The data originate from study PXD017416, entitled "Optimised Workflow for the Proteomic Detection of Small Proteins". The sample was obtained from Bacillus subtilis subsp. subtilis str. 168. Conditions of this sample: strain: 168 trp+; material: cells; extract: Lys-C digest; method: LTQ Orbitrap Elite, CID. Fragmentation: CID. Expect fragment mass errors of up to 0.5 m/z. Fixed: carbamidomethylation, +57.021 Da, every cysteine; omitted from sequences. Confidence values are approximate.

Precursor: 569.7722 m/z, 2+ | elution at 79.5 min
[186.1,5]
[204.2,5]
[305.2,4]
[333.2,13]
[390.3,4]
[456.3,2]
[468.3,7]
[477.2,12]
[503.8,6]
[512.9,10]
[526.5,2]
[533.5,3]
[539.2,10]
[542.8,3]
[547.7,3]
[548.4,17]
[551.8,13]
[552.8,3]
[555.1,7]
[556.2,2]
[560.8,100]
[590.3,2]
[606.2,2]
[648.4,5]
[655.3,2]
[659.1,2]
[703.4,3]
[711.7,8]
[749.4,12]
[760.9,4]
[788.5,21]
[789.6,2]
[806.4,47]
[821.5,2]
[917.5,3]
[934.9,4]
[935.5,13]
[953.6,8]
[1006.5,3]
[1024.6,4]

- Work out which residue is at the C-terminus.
  Lysine, written K.

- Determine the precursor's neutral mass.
  Neutral mass = 2 × (m/z − 1.00728) = 1137.530 Da.

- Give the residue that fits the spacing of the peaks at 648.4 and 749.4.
  The match is threonine (T): gap 101.0, residue mass 101.0.

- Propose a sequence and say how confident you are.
  [Carbamyl]-AAFGTDSLEGK
Estimated confidence: 85%

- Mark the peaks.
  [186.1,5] b_2
[204.2,5] y_2
[305.2,4] a_3
[333.2,13] b_3 or y_3
[390.3,4] b_4
[456.3,2] unassigned
[468.3,7] unassigned
[477.2,12] y_9^2
[503.8,6] y_10-H2O^2
[512.9,10] y_10^2
[526.5,2] unassigned
[533.5,3] y_5
[539.2,10] unassigned
[542.8,3] unassigned
[547.7,3] unassigned
[548.4,17] unassigned
[551.8,13] unassigned
[552.8,3] unassigned
[555.1,7] unassigned
[556.2,2] unassigned
[560.8,100] precursor-H2O^2
[590.3,2] unassigned
[606.2,2] b_6
[648.4,5] y_6
[655.3,2] unassigned
[659.1,2] unassigned
[703.4,3] unassigned
[711.7,8] unassigned
[749.4,12] y_7
[760.9,4] unassigned
[788.5,21] y_8-H2O or b_8-H2O
[789.6,2] unassigned
[806.4,47] y_8
[821.5,2] unassigned
[917.5,3] b_9-H2O
[934.9,4] unassigned
[935.5,13] b_9 or y_9-H2O
[953.6,8] y_9
[1006.5,3] y_10-H2O
[1024.6,4] y_10